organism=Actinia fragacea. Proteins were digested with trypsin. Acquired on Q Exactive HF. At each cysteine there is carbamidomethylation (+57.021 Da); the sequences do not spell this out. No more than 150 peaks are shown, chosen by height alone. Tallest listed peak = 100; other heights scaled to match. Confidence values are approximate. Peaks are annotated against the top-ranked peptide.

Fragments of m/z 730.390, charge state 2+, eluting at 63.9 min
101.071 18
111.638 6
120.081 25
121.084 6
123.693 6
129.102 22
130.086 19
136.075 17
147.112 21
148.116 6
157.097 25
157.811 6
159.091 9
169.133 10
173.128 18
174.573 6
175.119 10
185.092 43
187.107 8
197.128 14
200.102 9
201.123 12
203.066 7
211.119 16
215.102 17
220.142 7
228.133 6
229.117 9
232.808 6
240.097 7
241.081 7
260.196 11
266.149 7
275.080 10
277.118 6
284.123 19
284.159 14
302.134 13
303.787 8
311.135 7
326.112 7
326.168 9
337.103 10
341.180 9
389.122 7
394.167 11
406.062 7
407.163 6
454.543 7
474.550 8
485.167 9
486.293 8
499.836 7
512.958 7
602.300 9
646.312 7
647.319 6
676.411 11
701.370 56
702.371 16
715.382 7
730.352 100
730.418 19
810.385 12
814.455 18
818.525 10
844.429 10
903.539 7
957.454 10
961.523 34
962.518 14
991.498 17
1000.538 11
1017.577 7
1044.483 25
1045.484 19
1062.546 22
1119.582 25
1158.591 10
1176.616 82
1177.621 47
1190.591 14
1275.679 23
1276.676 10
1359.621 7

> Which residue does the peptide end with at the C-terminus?
Arginine (R)

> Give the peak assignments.
175.119: y(1)+ +R, 701.370: y(7)+, 814.455: y(8)+ +L, 961.523: y(9)+ +F, 1119.582: y(11)+ +GT, 1176.616: y(12)+ +G, 1275.679: y(13)+ +V, 185.092: b(2)+ +SP, 284.159: b(3)+ +V, 341.180: b(4)+ +G, 646.312: b(7)+ +GTF, 1158.591: y(12)-H2O+, 266.149: b(3)-H2O+, 157.097: a(2)+, 120.081: immonium F, 121.084: immonium F iso1, 702.371: y(7)+ iso1, 962.518: y(9)+ iso1, 1177.621: y(12)+ iso1, 1276.676: y(13)+ iso1

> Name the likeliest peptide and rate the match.
* SPVGGTFLPFGAGPR [secure]

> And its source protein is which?
Steroid 21-hydroxylase (LOC116300467, A0A6P8IAL8, Actinia tenebrosa), residues 419 to 433.

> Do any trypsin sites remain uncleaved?
There are none.

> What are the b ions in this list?
b2, b3, b4 and b7.